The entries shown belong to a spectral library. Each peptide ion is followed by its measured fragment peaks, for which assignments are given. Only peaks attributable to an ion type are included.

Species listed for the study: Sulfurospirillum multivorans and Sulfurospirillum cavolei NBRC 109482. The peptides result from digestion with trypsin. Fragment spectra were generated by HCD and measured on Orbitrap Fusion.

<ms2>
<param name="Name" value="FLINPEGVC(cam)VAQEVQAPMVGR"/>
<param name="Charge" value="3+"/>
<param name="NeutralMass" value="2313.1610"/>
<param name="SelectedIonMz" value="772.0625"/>
<ms2>
<pt x="559.303" abundance="100" assignment="y_5"/>
<pt x="758.399" abundance="96" assignment="y_7"/>
<pt x="630.340" abundance="64" assignment="y_6"/>
<pt x="857.468" abundance="51" assignment="y_8"/>
<pt x="261.160" abundance="38" assignment="b_2"/>
<pt x="986.510" abundance="34" assignment="y_9"/>
<pt x="233.165" abundance="23" assignment="a_2"/>
<pt x="870.473" abundance="22" assignment="b_8"/>
<pt x="1114.568" abundance="22" assignment="y_10"/>
<pt x="232.141" abundance="20" assignment="y_2"/>
<pt x="1030.504" abundance="18" assignment="b_9"/>
<pt x="488.287" abundance="16" assignment="b_4"/>
<pt x="200.103" abundance="16" assignment="internal AQ"/>
<pt x="741.371" abundance="15" assignment="y_7-NH3"/>
<pt x="258.108" abundance="15" assignment="internal QE"/>
<pt x="1185.606" abundance="15" assignment="y_11"/>
<pt x="228.134" abundance="13" assignment="internal IN"/>
<pt x="1129.573" abundance="12" assignment="b_10"/>
<pt x="133.043" abundance="12" assignment="C(cam) immonium"/>
<pt x="280.155" abundance="11" assignment="y_5++"/>
<pt x="329.146" abundance="11" assignment="internal AQE"/>
<pt x="120.081" abundance="10" assignment="F immonium"/>
<pt x="374.244" abundance="9" assignment="b_3"/>
<pt x="331.209" abundance="8" assignment="y_3"/>
<pt x="383.193" abundance="7" assignment="internal PEGV"/>
<pt x="1200.610" abundance="7" assignment="b_11"/>
<pt x="175.119" abundance="7" assignment="y_1"/>
<pt x="853.447" abundance="7" assignment="b_8-NH3"/>
<pt x="357.177" abundance="7" assignment="internal QEV"/>
<pt x="642.293" abundance="7" assignment="internal PEGVC(cam)V"/>
<pt x="284.124" abundance="7" assignment="internal PEG"/>
<pt x="1097.542" abundance="7" assignment="y_10-NH3"/>
<pt x="548.783" abundance="6" assignment="y_10-H2O++"/>
<pt x="260.106" abundance="6" assignment="internal VC(cam)"/>
<pt x="232.112" abundance="5" assignment="internal VC(cam)-CO"/>
<pt x="913.950" abundance="5" assignment="y_17++"/>
<pt x="543.224" abundance="5" assignment="internal PEGVC(cam)"/>
<pt x="169.097" abundance="5" assignment="internal AP"/>
<pt x="542.276" abundance="5" assignment="y_5-NH3"/>
</ms2>
</ms2>
Probability: 99%

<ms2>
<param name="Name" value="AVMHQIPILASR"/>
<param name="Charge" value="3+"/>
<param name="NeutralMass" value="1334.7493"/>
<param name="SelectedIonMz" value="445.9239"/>
<ms2>
<pt x="656.410" abundance="100" assignment="y_6"/>
<pt x="680.356" abundance="93" assignment="b_6"/>
<pt x="567.272" abundance="79" assignment="b_5"/>
<pt x="333.188" abundance="77" assignment="y_3"/>
<pt x="559.357" abundance="57" assignment="y_5"/>
<pt x="143.118" abundance="47" assignment="a_2"/>
<pt x="175.119" abundance="45" assignment="y_1"/>
<pt x="183.149" abundance="45" assignment="internal IP-CO"/>
<pt x="397.165" abundance="35" assignment="internal MHQ"/>
<pt x="269.107" abundance="32" assignment="internal MH"/>
<pt x="245.125" abundance="22" assignment="y_2-NH3"/>
<pt x="211.144" abundance="19" assignment="internal IP"/>
<pt x="439.213" abundance="18" assignment="b_4"/>
<pt x="266.125" abundance="18" assignment="internal HQ"/>
<pt x="171.113" abundance="18" assignment="b_2"/>
<pt x="262.151" abundance="17" assignment="y_2"/>
<pt x="328.708" abundance="15" assignment="y_6++"/>
<pt x="158.093" abundance="14" assignment="y_1-NH3"/>
<pt x="652.361" abundance="13" assignment="a_6"/>
<pt x="316.162" abundance="11" assignment="y_3-NH3"/>
<pt x="110.071" abundance="11" assignment="H immonium"/>
<pt x="429.246" abundance="11" assignment="y_4-NH3"/>
<pt x="897.553" abundance="11" assignment="y_8"/>
<pt x="389.208" abundance="10" assignment="b_7++"/>
<pt x="411.218" abundance="10" assignment="a_4"/>
<pt x="510.250" abundance="9" assignment="internal MHQI"/>
<pt x="185.129" abundance="7" assignment="internal LA"/>
<pt x="428.263" abundance="7" assignment="y_4-H2O"/>
<pt x="890.493" abundance="7" assignment="b_8"/>
<pt x="769.494" abundance="6" assignment="y_7"/>
<pt x="496.234" abundance="6" assignment="internal VMHQ"/>
</ms2>
</ms2>
Probability: 99%

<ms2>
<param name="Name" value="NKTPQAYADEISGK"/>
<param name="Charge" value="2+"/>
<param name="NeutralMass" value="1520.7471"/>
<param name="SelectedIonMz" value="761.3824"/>
<ms2>
<pt x="1178.569" abundance="100" assignment="y_11"/>
<pt x="243.145" abundance="60" assignment="b_2"/>
<pt x="344.193" abundance="55" assignment="b_3"/>
<pt x="226.119" abundance="28" assignment="b_2-NH3"/>
<pt x="1279.618" abundance="22" assignment="y_12"/>
<pt x="129.102" abundance="22" assignment="y_1-H2O"/>
<pt x="291.166" abundance="15" assignment="y_3"/>
<pt x="953.458" abundance="14" assignment="y_9"/>
<pt x="882.421" abundance="13" assignment="y_8"/>
<pt x="589.789" abundance="13" assignment="y_11++"/>
<pt x="326.182" abundance="10" assignment="b_3-H2O"/>
<pt x="719.358" abundance="10" assignment="y_7"/>
<pt x="327.166" abundance="9" assignment="b_3-NH3"/>
<pt x="752.874" abundance="8" assignment="parent-NH3++"/>
<pt x="640.313" abundance="7" assignment="y_12++"/>
<pt x="533.294" abundance="7" assignment="y_5"/>
<pt x="225.135" abundance="7" assignment="b_2-H2O"/>
<pt x="752.377" abundance="6" assignment="parent-H2O++"/>
<pt x="648.321" abundance="6" assignment="y_6"/>
<pt x="204.134" abundance="6" assignment="y_2"/>
<pt x="404.250" abundance="5" assignment="y_4"/>
<pt x="646.284" abundance="5" assignment="internal PQAYAD"/>
<pt x="631.307" abundance="5" assignment="y_12-H2O++"/>
<pt x="1261.608" abundance="5" assignment="y_12-H2O"/>
<pt x="1081.518" abundance="4" assignment="y_10"/>
<pt x="297.156" abundance="4" assignment="internal PQA"/>
<pt x="147.113" abundance="4" assignment="y_1"/>
<pt x="258.145" abundance="4" assignment="internal ISG"/>
<pt x="1160.559" abundance="3" assignment="y_11-H2O"/>
<pt x="240.134" abundance="3" assignment="internal ISG-H2O"/>
<pt x="1064.491" abundance="3" assignment="y_10-NH3"/>
<pt x="989.464" abundance="2" assignment="b_9"/>
<pt x="460.219" abundance="2" assignment="internal PQAY"/>
<pt x="704.361" abundance="2" assignment="y_13++"/>
<pt x="1118.513" abundance="2" assignment="b_10"/>
<pt x="531.256" abundance="2" assignment="internal PQAYA"/>
<pt x="581.275" abundance="2" assignment="y_11-NH3++"/>
</ms2>
</ms2>
Probability: 99%